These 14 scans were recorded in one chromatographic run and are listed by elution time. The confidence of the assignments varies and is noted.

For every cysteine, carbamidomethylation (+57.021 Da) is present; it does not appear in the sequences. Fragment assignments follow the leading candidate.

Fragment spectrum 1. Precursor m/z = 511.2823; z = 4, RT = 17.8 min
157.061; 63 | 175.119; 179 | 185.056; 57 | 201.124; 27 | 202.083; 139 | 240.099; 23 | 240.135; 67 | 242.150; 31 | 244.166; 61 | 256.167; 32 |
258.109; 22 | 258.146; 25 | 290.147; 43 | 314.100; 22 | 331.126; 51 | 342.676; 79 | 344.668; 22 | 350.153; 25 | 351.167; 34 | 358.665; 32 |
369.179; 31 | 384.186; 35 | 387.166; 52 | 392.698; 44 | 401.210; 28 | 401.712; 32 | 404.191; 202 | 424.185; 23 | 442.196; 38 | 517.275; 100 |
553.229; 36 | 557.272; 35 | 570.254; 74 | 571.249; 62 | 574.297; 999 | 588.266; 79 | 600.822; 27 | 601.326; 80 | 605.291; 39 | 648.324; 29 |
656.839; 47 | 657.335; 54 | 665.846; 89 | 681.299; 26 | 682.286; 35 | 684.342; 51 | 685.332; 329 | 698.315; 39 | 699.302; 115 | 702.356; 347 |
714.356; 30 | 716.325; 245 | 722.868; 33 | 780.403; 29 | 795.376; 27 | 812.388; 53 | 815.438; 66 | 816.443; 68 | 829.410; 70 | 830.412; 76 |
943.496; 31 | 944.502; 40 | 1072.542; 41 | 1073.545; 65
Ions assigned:
175.119  y1
290.147  y2
404.191  y3
517.275  y4
574.297  y5
702.356  y6
830.412  y7
943.496  y8
387.166  y3-NH3
557.272  y5-NH3
684.342  y6-H2O
685.332  y6-NH3
342.676  y6-H2O^2
201.124  int. SI
242.150  int. LQ
Best candidate: AM(+15.99)SIAQRVLLLQQGLNDR
Certainty: probable, 90%
PTMs: oxidation on M2
Molecular formula: C86H152N28O27S
Precursor error: -5.0 ppm
Protein: Non-SMC condensin I complex, subunit G (Ncapg, E9PWG6)
Residues: 240-257

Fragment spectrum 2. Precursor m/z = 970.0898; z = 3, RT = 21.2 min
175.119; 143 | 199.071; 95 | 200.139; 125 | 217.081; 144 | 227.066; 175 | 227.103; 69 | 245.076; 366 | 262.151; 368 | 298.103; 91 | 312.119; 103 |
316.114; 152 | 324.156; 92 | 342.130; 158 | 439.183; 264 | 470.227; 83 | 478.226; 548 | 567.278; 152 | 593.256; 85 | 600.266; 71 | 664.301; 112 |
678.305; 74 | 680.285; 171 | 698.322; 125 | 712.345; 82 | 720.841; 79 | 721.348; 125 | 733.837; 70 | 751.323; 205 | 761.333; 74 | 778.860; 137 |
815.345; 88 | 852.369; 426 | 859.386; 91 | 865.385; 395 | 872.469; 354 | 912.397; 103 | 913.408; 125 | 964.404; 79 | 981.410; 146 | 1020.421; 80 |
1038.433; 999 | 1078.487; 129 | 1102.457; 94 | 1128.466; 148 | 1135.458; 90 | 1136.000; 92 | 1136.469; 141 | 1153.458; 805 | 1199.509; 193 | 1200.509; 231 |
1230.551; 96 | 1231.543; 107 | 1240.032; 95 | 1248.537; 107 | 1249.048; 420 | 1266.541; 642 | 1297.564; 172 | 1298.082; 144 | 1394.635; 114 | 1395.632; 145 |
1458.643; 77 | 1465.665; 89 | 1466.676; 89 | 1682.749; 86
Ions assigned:
175.119  y1
262.151  y2
478.226  y4
593.256  y5
680.285  y6
751.323  y7
852.369  y8
981.410  y9
1038.433  y10
1153.458  y11
1266.541  y12
1394.635  y13
1465.665  y14
1248.537  y23^2
245.076  b2
316.114  b3
1020.421  y10-H2O
1135.458  y11-H2O
1240.032  y23-NH3^2
227.066  b2-H2O
298.103  b3-H2O
217.081  a2
964.404  precursor-NH3^3
200.139  int. AK
227.103  int. PE
324.156  int. PPE
342.130  int. PED
439.183  int. PPED
470.227  int. PEDK
567.278  int. PPEDK
1395.632  y13 isotope
1466.676  y14 isotope
Best candidate: EDAPPEDKESESEAKLDGETASDSESR
Certainty: secure, 99%
PTMs: none
Molecular formula: C115H182N32O56
Precursor error: +3.4 ppm
Protein: Phosphatidate cytidylyltransferase 2 (Cds2, Q99L43)
Residues: 11-37

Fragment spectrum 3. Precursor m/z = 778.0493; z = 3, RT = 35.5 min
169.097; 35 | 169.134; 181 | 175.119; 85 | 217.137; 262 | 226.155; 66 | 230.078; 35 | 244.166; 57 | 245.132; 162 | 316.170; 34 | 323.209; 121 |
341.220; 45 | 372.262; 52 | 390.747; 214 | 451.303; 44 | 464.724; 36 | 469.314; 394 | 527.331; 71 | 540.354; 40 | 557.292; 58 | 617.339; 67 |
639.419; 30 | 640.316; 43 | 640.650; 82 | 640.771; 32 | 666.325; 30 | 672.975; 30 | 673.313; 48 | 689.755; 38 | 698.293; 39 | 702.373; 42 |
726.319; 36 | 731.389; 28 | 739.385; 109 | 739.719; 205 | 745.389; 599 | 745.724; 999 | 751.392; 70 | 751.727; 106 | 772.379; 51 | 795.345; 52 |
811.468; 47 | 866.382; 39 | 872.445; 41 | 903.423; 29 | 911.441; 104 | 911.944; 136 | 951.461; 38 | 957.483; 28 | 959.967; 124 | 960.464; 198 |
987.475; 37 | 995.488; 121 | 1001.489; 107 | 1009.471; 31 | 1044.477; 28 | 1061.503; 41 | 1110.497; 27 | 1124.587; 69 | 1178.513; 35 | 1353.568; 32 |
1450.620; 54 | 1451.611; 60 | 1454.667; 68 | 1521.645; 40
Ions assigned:
175.119  y1
527.331  y5
390.747  y7^2
666.325  y12^2
872.445  b8
1001.489  b9
617.339  y12-H3PO4^2
731.389  y14-H3PO4^2
1454.667  b14-H3PO4
745.389  precursor-H3PO4^3
772.379  precursor-NH3^3
745.724  precursor-H3PO4^3 isotope
Best candidate: ESSREALVEPASES(+79.97)PRPALAR
Certainty: favoured, 75%
Other candidates: ESSREALVEPAS(+79.97)ESPRPALAR [outside chance, 10%]
Positional isomers that this scan does not fully resolve.
Protein: Na(+)/H(+) exchange regulatory cofactor NHE-RF1 (Nherf1, P70441)
Residues: 262-282

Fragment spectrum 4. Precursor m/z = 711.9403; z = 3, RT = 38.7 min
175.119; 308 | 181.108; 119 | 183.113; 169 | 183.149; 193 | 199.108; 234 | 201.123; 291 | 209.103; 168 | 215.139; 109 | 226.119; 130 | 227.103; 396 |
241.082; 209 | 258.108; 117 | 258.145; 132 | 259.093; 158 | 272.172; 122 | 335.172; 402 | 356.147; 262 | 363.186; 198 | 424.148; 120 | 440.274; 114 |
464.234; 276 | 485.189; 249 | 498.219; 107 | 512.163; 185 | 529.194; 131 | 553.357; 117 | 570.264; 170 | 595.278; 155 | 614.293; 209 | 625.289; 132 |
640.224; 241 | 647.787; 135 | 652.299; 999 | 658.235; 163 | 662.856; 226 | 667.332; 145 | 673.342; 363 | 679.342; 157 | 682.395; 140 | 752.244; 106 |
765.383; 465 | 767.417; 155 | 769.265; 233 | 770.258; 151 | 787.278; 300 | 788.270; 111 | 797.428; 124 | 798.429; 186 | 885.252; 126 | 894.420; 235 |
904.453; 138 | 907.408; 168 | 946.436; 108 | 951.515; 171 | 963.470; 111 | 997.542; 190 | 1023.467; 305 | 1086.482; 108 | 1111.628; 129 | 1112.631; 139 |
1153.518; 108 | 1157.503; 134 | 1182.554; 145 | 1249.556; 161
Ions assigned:
363.186  y3
464.234  y4
595.278  y5
652.299  y6
765.383  y7
894.420  y8
1023.467  y9
1249.556  y11
625.289  y11^2
885.252  b7
258.145  y2-H2O
658.235  b6-H3PO4
787.278  b7-H3PO4
356.147  int. EPE
485.189  int. EPEE
Best candidate: ESES(+79.97)DQEPEEEIGMTSEK
Certainty: uncertain, 55%
Other candidates: ES(+79.97)ESDQEPEEEIGMTSEK [uncertain, 45%]
Positional isomers that this scan does not fully resolve.
Protein: Ankyrin-2 (Ank2, Q8C8R3)
Residues: 1425-1442

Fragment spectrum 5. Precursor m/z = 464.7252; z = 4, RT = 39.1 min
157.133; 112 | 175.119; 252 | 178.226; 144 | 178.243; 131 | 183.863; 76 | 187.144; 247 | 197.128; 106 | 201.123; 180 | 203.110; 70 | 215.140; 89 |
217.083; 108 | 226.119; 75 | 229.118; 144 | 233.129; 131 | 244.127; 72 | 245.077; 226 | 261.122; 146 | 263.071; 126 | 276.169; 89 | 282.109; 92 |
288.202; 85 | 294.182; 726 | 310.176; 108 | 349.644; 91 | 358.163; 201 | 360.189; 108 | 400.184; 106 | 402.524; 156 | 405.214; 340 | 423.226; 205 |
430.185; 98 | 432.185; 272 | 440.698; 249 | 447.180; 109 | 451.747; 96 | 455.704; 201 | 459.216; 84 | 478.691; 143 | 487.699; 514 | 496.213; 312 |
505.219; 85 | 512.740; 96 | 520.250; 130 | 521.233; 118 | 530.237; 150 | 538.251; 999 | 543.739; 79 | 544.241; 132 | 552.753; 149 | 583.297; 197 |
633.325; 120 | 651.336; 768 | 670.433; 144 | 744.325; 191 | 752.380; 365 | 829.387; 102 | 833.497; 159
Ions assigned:
294.182  y2
423.226  y3
538.251  y4
651.336  y5
752.380  y6
263.071  b2
432.185  b7^2
496.213  b8^2
552.753  b9^2
402.524  b10^3
276.169  y2-H2O
405.214  y3-H2O
203.110  y3-H2O^2
633.325  y5-H2O
487.699  b8-NH3^2
544.241  b9-NH3^2
187.144  int. IT-CO
197.128  int. IT-H2O
201.123  int. LD-CO
215.140  int. IT
217.083  int. DE-CO
229.118  int. LD
245.077  int. DE
358.163  int. LDE
Best candidate: M(+15.99)DKNKDDQITLDEFK
Certainty: secure, 99%
PTMs: oxidation on M1
Molecular formula: C78H126N20O30S
Precursor error: +2.6 ppm
Protein: Visinin-like protein 1 (Vsnl1, P62761)
Residues: 158-172

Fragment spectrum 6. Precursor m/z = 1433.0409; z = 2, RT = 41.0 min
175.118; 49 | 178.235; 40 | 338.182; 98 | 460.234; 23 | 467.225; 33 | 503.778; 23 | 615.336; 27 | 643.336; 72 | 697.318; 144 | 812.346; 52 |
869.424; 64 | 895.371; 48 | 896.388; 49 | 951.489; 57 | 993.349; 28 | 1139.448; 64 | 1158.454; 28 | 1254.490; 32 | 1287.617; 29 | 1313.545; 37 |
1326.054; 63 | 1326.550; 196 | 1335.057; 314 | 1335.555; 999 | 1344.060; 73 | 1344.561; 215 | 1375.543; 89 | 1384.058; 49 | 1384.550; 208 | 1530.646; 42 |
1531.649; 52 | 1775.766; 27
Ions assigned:
175.118  y1
338.182  y2
467.225  y3
697.318  y5
812.346  y6
993.349  y7
643.336  b7
869.424  b9
1384.550  b13
895.371  y7-H3PO4
1139.448  y9-H3PO4
1254.490  y10-H3PO4
1530.646  b15-H3PO4
615.336  a7
1384.058  precursor-H3PO4^2
1531.649  b15-H3PO4 isotope
Best candidate: GLMAGGRPEGQYS(+79.97)EDEDT(+79.97)DTEEYR
Certainty: favoured, 75%
Other candidates: GLMAGGRPEGQY(+79.97)SEDEDT(+79.97)DTEEYR [outside chance, 15%]
Positional isomers that this scan does not fully resolve.
Protein: Chaperone Ric-8A (Ric8a, Q3TIR3)
Residues: 423-446

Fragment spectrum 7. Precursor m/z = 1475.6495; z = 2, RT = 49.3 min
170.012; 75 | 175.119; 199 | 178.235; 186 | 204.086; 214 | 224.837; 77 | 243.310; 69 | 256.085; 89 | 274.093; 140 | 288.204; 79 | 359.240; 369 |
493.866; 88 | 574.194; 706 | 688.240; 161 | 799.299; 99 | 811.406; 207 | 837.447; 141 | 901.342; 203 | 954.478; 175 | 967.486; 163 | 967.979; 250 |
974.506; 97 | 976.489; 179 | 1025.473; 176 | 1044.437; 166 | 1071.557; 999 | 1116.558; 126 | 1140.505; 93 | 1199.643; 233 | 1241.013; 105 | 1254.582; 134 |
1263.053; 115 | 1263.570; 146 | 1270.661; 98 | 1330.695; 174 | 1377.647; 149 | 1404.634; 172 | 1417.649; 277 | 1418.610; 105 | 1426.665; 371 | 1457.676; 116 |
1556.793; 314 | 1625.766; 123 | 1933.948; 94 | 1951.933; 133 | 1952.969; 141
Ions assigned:
175.119  y1
288.204  y2
359.240  y3
837.447  y7
974.506  y8
1071.557  y9
1199.643  y10
1330.695  y11
1556.793  y13
1025.473  y17^2
901.342  b9
976.489  y17-H3PO4^2
1426.665  precursor-H3PO4^2
574.194  int. PGGCSD
Best candidate: VNNPGGCSDPQTS(+79.97)PEMKPHSYLDAIR
Certainty: probable, 85%
Other candidates: VNNPGGCSDPQT(+79.97)SPEMKPHSYLDAIR [outside chance, 5%]
Positional isomers that this scan does not fully resolve.
PTMs: phosphorylation on S13
Molecular formula: C120H189N36O45PS2
Precursor error: +2.0 ppm
Protein: E3 ubiquitin-protein ligase makorin-2 (Mkrn2, Q9ERV1)
Residues: 127-152

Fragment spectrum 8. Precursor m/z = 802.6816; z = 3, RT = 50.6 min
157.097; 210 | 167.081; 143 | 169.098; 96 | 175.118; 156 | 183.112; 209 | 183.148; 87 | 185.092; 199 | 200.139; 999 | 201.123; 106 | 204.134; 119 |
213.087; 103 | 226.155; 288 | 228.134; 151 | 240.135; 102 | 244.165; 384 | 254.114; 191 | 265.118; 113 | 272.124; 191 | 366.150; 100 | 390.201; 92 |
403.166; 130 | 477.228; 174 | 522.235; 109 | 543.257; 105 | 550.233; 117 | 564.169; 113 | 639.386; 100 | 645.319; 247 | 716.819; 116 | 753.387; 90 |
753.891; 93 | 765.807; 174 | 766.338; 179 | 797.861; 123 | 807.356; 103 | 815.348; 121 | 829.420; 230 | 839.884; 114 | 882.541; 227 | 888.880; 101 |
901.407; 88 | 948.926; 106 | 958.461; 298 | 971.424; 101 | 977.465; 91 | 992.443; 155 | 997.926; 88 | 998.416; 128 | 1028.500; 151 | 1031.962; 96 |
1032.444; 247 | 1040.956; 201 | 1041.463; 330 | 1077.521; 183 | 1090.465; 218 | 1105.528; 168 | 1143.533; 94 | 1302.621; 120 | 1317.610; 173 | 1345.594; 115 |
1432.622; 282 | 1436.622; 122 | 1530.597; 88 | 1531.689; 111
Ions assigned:
204.134  y2
390.201  y4
477.228  y5
645.319  y7
1530.597  y15
765.807  y15^2
815.348  y16^2
888.880  y17^2
997.926  y19^2
228.134  b2
797.861  b15^2
1028.500  y11-H3PO4
1143.533  y12-H3PO4
1345.594  y14-H3PO4
1432.622  y15-H3PO4
716.819  y15-H3PO4^2
1531.689  y16-H3PO4
766.338  y16-H3PO4^2
839.884  y17-H3PO4^2
948.926  y19-H3PO4^2
992.443  y20-H3PO4^2
1040.956  y21-H3PO4^2
200.139  a2
254.114  int. PSS-H2O
272.124  int. PSS
366.150  int. SMF
403.166  int. PSSM
550.233  int. PSSMF
1041.463  y21-H3PO4^2 isotope
Best candidate: NLPSSMFVSSDDASRS(+79.97)PASGEGK
Certainty: probable, 85%
Other candidates: NLPSSMFVSSDDAS(+79.97)RSPASGEGK [outside chance, 15%]
Positional isomers that this scan does not fully resolve.
PTMs: phosphorylation on S16
Molecular formula: C95H153N28O41PS
Precursor error: +1.0 ppm
Protein: Lariat debranching enzyme (Dbr1, Q923B1)
Residues: 476-498

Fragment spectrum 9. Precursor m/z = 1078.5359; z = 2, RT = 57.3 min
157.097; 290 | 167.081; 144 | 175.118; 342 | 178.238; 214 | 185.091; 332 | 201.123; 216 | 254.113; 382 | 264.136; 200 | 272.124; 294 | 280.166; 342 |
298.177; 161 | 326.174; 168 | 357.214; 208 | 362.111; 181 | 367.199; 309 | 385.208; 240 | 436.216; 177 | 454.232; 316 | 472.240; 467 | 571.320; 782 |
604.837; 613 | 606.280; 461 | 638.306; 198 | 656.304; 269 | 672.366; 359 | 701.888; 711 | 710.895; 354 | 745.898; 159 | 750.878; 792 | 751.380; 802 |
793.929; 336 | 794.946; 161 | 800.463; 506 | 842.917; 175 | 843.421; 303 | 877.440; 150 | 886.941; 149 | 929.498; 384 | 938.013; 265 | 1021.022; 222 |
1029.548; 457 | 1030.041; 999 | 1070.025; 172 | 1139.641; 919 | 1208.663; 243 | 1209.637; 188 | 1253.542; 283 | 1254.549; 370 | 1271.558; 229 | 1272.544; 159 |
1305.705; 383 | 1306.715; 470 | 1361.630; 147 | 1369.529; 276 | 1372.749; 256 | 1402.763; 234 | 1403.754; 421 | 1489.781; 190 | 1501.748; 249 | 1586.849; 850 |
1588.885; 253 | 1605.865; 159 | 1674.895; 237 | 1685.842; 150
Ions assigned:
175.118  y1
571.320  y5
672.366  y6
800.463  y7
929.498  y8
1139.641  y10
750.878  y13^2
842.917  y15^2
185.091  b2
272.124  b3
385.208  b4
472.240  b5
1208.663  y11-H3PO4
604.837  y11-H3PO4^2
1305.705  y12-H3PO4
1402.763  y13-H3PO4
701.888  y13-H3PO4^2
1586.849  y15-H3PO4
793.929  y15-H3PO4^2
167.081  b2-H2O
254.113  b3-H2O
367.199  b4-H2O
454.232  b5-H2O
157.097  a2
357.214  a4
1029.548  precursor-H3PO4^2
1070.025  precursor-NH3^2
201.123  int. SL
280.166  int. PSL-H2O
298.177  int. PSL
362.111  int. PPS(+79.97)
751.380  y13^2 isotope
843.421  y15^2 isotope
1306.715  y12-H3PO4 isotope
Best candidate: SPSLSPSPPS(+79.97)PIEKTPLGER
Certainty: secure, 99%
PTMs: phosphorylation on S10
Molecular formula: C91H151N24O34P
Precursor error: +0.5 ppm
Protein: Microtubule-associated protein 1B (Map1b, P14873)
Residues: 1251-1270

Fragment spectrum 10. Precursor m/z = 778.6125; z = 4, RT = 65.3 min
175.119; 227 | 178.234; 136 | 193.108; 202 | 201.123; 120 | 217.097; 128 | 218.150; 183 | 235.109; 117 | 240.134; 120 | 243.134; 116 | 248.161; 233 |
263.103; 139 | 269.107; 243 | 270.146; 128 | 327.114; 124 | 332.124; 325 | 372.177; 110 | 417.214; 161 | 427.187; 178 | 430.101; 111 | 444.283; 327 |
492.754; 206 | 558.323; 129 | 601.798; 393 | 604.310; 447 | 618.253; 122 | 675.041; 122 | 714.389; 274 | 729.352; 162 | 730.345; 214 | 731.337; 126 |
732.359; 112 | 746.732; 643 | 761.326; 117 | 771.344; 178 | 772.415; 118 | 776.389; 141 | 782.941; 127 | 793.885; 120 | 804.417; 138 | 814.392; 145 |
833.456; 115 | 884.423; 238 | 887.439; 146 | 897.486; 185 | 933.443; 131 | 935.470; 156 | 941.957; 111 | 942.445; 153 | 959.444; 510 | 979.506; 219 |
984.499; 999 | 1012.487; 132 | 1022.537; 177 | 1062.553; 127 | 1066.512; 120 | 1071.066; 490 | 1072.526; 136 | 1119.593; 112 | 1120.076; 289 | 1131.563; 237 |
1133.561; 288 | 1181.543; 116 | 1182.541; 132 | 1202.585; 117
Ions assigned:
248.161  y2
444.283  y4
558.323  y5
772.415  y7
887.439  y8
984.499  y9
492.754  y9^2
1131.563  y10
1071.066  y18^2
1119.593  y19^2
746.732  y19^3
263.103  b2
430.101  b3
1062.553  y18-NH3^2
332.124  b3-H3PO4
941.957  b16-H3PO4^2
235.109  a2
Best candidate: FDS(+79.97)LEDSPEEREPLQKFPDDVNPVTK
Certainty: favoured, 75%
Other candidates: FDSLEDS(+79.97)PEEREPLQKFPDDVNPVTK [outside chance, 15%]
Positional isomers that this scan does not fully resolve.
Protein: Succinate dehydrogenase assembly factor 4, mitochondrial (Sdhaf4, Q8BTE0)
Residues: 54-79

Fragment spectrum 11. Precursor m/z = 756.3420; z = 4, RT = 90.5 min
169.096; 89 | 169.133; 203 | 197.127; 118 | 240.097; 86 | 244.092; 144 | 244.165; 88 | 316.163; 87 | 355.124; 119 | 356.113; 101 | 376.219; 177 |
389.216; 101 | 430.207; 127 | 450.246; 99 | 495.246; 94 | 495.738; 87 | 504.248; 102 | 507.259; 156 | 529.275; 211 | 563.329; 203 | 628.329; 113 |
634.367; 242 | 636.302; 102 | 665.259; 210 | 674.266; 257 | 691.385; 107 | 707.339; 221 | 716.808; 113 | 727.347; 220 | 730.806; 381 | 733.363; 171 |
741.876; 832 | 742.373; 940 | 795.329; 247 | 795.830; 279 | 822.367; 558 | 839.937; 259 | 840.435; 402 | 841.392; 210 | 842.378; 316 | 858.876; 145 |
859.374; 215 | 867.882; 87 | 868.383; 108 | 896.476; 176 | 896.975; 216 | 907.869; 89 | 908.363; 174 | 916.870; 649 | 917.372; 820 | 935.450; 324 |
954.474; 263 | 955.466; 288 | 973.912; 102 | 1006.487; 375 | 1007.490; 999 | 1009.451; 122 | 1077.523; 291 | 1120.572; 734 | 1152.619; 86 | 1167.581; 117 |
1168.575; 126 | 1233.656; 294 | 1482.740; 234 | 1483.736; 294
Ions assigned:
376.219  y3
507.259  y4
636.302  y5
707.339  y6
822.367  y7
935.450  y8
1006.487  y9
1077.523  y10
674.266  b13^2
730.806  b14^2
795.329  b15^2
916.870  b17^2
665.259  b13-H2O^2
867.882  b17-H3PO4^2
907.869  b17-H2O^2
908.363  b17-NH3^2
795.830  b15^2 isotope
868.383  b17-H3PO4^2 isotope
917.372  b17^2 isotope
Best candidate: KSEPSS(+79.97)PDHGSSAIEQDLAALDAEMTQK
Certainty: outside chance, 35%
Other candidates: KS(+79.97)EPSSPDHGSSAIEQDLAALDAEMTQK [outside chance, 25%]; KSEPS(+79.97)SPDHGSSAIEQDLAALDAEMTQK [outside chance, 20%]
Positional isomers that this scan does not fully resolve.
Likely co-fragmented peptide: HIAQLAGNSDLILPVPAFNVINGGSHAGNK, 4+, precursor 756.91. Ions: y4 389.216, b4 450.246, b5 563.329, b6 634.367, b7 691.385, y8 727.347, y9 841.392, y10 954.474, b10 1007.490, b11 1120.572, y12 1167.581, b12 1233.656, y15 1482.740

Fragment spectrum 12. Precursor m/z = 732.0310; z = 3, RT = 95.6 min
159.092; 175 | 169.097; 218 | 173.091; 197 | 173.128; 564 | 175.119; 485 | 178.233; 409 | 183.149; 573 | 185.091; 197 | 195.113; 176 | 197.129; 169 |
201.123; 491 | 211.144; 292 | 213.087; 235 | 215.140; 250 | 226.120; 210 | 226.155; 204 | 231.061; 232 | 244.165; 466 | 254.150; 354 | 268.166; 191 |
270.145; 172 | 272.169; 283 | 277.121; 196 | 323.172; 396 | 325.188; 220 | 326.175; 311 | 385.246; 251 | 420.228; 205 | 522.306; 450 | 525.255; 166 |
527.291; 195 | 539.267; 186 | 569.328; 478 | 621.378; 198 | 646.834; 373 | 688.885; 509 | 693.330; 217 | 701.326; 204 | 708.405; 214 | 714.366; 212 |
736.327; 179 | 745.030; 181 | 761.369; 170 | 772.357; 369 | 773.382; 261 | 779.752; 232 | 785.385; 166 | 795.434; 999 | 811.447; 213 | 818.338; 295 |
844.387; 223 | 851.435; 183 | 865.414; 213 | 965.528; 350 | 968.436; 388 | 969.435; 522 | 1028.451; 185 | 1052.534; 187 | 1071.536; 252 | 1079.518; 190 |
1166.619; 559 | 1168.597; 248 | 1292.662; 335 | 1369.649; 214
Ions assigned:
175.119  y1
522.306  y4
621.378  y5
708.405  y6
795.434  y7
965.528  y9
1166.619  y12
688.885  y14^2
231.061  b2
818.338  b8
1028.451  b10
268.166  int. PLG
325.188  int. PLGG
159.092  immonium W
Best candidate: DDSSGGWLPLGGSGLSSVTVFR
Certainty: probable, 90%
PTMs: none
Molecular formula: C96H148N26O33
Precursor error: +0.4 ppm
Protein: Sprouty-related, EVH1 domain-containing protein 1 (Spred1, Q924S8)
Residues: 25-46

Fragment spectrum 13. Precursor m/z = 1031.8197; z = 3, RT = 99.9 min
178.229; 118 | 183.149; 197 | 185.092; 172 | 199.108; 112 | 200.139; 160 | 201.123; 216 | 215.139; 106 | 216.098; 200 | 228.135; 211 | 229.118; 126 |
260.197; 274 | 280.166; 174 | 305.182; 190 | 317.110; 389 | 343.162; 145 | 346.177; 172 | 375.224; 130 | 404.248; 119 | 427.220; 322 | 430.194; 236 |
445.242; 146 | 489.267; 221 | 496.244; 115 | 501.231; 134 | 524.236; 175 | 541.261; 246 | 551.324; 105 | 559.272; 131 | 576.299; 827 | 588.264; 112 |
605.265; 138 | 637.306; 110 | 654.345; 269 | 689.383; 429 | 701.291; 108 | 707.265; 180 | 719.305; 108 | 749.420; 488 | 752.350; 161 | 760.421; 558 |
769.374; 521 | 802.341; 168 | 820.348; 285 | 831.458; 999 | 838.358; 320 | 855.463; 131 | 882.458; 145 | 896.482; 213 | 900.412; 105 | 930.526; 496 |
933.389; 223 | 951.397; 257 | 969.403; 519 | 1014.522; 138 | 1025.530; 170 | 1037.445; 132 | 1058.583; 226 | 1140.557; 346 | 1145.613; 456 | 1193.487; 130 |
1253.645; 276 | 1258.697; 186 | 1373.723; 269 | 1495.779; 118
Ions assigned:
260.197  y2
375.224  y3
489.267  y4
576.299  y5
689.383  y6
760.421  y7
831.458  y8
930.526  y9
1058.583  y10
1145.613  y11
1258.697  y12
1373.723  y13
559.272  y5-NH3
838.358  b9-H3PO4
969.403  b10-H3PO4
317.110  int. SND
343.162  int. NLD
427.220  int. PSLE
430.194  int. ISND
541.261  int. PSLEN
654.345  int. PSLENL
Best candidate: S(+79.97)YSSSSGSLMPSLENLDLSQVAAISNDLK
Certainty: outside chance, 30%
Other candidates: SYSS(+79.97)SSGSLMPSLENLDLSQVAAISNDLK [outside chance, 15%]; SYS(+79.97)SSSGSLMPSLENLDLSQVAAISNDLK [outside chance, 15%]; SYSSS(+79.97)SGSLMPSLENLDLSQVAAISNDLK [outside chance, 15%]
Positional isomers that this scan does not fully resolve.

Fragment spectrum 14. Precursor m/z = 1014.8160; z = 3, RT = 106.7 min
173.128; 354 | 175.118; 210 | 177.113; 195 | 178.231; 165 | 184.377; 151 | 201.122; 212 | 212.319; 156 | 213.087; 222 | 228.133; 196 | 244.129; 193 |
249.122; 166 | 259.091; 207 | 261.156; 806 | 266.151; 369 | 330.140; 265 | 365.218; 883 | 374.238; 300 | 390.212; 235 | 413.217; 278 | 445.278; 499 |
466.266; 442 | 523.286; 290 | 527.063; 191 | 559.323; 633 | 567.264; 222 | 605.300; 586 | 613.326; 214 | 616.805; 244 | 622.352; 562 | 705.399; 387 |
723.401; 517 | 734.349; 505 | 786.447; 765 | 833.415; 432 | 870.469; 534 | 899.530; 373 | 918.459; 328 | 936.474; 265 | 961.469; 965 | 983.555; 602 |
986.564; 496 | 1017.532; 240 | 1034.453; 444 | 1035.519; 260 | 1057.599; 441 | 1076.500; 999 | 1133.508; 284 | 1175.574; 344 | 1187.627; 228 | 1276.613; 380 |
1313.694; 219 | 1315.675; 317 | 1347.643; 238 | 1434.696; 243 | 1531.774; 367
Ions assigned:
175.118  y1
390.212  y4
605.300  y7
734.349  y8
833.415  y9
961.469  y11
1034.453  b10
1133.508  b11
936.474  b10-H3PO4
Best candidate: S(+79.97)PSQSSLPAVVVETFSATVNGAVEGSAGTGR
Certainty: favoured, 65%
Other candidates: SPSQS(+79.97)SLPAVVVETFSATVNGAVEGSAGTGR [outside chance, 10%]; SPSQSS(+79.97)LPAVVVETFSATVNGAVEGSAGTGR [outside chance, 10%]; SPS(+79.97)QSSLPAVVVETFSATVNGAVEGSAGTGR [outside chance, 5%]
Positional isomers that this scan does not fully resolve.
Protein: Bridging integrator 1 (Bin1, A0A3Q4EBK4)
Residues: 301-331
Likely co-fragmented peptide: TVPPAVTGVTFLSGGQSEEEASINLNAINK, 3+, precursor 1015.19. Ions: b2 201.122, y2 261.156, y3 374.238, y4 445.278, b5 466.266, y5 559.323, b8 723.401, y7 786.447, y8 899.530, y9 986.564, y10 1057.599

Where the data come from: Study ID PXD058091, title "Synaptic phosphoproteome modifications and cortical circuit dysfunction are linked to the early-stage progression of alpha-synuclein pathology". Derived from Mus musculus. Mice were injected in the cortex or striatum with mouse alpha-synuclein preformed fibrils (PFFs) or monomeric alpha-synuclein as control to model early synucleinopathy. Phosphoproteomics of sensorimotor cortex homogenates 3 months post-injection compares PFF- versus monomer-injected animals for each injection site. Digestion of the proteins employed trypsin. Acquisition details: instrument Orbitrap Fusion Lumos, fragmentation HCD.